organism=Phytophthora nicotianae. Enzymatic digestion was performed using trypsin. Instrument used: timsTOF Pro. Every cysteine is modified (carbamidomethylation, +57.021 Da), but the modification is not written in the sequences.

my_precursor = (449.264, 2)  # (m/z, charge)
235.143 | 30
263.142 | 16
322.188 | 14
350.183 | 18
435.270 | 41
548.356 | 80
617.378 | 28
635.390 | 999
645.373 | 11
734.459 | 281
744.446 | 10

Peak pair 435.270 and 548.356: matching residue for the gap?
The gap comes to 113.086. The residue that fits is leucine or isoleucine (L/I), residue mass 113.084.

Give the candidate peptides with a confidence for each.
YVSLLFR - 0.99

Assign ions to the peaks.
y2 at 322.188 | y3 at 435.270 | y4 at 548.356 | y5 at 635.390 | y6 at 734.459 | b2 at 263.142 | y5-18 at 617.378 | a2 at 235.143